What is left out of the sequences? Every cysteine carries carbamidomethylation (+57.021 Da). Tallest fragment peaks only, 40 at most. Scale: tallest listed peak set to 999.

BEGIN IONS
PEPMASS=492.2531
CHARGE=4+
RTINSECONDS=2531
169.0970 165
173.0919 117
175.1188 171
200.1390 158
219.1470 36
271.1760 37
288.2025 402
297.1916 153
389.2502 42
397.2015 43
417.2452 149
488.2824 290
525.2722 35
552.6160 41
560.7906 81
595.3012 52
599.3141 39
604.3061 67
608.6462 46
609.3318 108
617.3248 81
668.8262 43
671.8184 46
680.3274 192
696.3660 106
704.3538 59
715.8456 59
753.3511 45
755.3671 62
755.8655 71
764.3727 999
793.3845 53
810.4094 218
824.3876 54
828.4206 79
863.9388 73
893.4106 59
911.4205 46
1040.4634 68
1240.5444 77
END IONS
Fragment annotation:
- y1, 175.1188
- y2, 288.2025
- y3, 417.2452
- y4, 488.2824
- y5, 617.3248
- y6, 704.3538
- y12++, 680.3274
- y13++, 715.8456
- y14++, 764.3727
- y15++, 828.4206
- y15+++, 552.6160
- y16++, 863.9388
- y17+++, 608.6462
- y2-NH3, 271.1760
- y5-H2O, 599.3141
- y12-NH3++, 671.8184
- y14-H2O++, 755.3671
- y14-NH3++, 755.8655
- int AP, 169.0970
- int AK, 200.1390
- int PAK, 297.1916
Peptide call: AAPAKPAPSRDEASEAEIR (secure, 99%)
PTMs: none | Molecular formula: C82H136N26O30 | Theoretical neutral mass: 1964.9916 Da | Bond coverage: 12 of 18 | Observed mass: 1964.983 Da

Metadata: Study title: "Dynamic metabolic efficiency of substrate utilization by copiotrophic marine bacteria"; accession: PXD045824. The study's record names Alteromonas macleodii and Ruegeria pomeroyi DSS-3. Experimental condition: strain: DSS-3; material: cells; medium: acetate. Protease for the digest: trypsin. Recorded on Orbitrap Fusion.